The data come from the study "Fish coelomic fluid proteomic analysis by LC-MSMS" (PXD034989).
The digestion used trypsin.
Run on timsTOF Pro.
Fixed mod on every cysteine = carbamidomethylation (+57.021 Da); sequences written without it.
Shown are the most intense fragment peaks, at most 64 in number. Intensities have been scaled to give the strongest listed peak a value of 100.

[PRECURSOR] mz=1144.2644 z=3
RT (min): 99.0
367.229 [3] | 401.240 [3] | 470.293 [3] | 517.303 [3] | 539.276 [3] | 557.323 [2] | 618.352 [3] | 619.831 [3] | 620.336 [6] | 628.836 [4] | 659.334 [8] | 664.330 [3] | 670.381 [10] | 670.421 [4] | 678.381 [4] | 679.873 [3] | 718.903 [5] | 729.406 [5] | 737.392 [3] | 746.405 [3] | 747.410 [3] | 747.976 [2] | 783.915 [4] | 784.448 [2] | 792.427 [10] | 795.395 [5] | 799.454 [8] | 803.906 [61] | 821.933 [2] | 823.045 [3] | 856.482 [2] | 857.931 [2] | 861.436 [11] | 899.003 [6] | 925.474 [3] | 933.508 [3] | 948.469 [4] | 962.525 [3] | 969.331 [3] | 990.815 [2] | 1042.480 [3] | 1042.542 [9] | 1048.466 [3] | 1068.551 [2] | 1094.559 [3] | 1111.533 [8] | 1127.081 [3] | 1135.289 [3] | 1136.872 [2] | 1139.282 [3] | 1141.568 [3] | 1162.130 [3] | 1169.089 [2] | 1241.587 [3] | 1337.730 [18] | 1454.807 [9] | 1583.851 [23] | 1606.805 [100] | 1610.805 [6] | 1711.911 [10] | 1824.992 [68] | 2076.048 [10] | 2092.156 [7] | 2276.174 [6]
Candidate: VILGSSLEDGALTVVEQIPGLVEYSDQTQTLR, secure
Molecular formula: C150H248N38O53 | Calculated mass: 3429.7879 Da | Precursor error: -4.8 ppm | Backbone bonds with an ion: 18 of 31 | Precursor neutral mass: 3429.771 Da | Residues whose order the peaks leave open: V1-S5, D9-A11, T13-V14, P19-L21, V22-E23, Q29-R32
Annotated peaks:
367.229 [3] "unassigned" | 401.240 [3] "unassigned" | 470.293 [3] "b5" | 517.303 [3] "y4" | 539.276 [3] "unassigned" | 557.323 [2] "b6" | 618.352 [3] "y5" | 619.831 [3] "unassigned" | 620.336 [6] "unassigned" | 628.836 [4] "unassigned" | 659.334 [8] "PGLVEY internal" | 664.330 [3] "unassigned" | 670.381 [10] "unassigned" | 670.421 [4] "b7" | 678.381 [4] "unassigned" | 679.873 [3] "unassigned" | 718.903 [5] "unassigned" | 729.406 [5] "unassigned" | 737.392 [3] "unassigned" | 746.405 [3] "y6" | 747.410 [3] "unassigned" | 747.976 [2] "unassigned" | 783.915 [4] "unassigned" | 784.448 [2] "unassigned" | 792.427 [10] "unassigned" | 795.395 [5] "y14-NH3++" | 799.454 [8] "b8" | 803.906 [61] "y14++" | 821.933 [2] "unassigned" | 823.045 [3] "unassigned" | 856.482 [2] "unassigned" | 857.931 [2] "unassigned" | 861.436 [11] "y7" | 899.003 [6] "unassigned" | 925.474 [3] "unassigned" | 933.508 [3] "unassigned" | 948.469 [4] "y8" | 962.525 [3] "unassigned" | 969.331 [3] "unassigned" | 990.815 [2] "unassigned" | 1042.480 [3] "unassigned" | 1042.542 [9] "b11" | 1048.466 [3] "unassigned" | 1068.551 [2] "unassigned" | 1094.559 [3] "unassigned" | 1111.533 [8] "y9" | 1127.081 [3] "unassigned" | 1135.289 [3] "unassigned" | 1136.872 [2] "unassigned" | 1139.282 [3] "unassigned" | 1141.568 [3] "unassigned" | 1162.130 [3] "unassigned" | 1169.089 [2] "unassigned" | 1241.587 [3] "unassigned" | 1337.730 [18] "b14-H2O" | 1454.807 [9] "b15" | 1583.851 [23] "b16" | 1606.805 [100] "y14" | 1610.805 [6] "unassigned" | 1711.911 [10] "b17" | 1824.992 [68] "b18" | 2076.048 [10] "y18" | 2092.156 [7] "b21" | 2276.174 [6] "y20"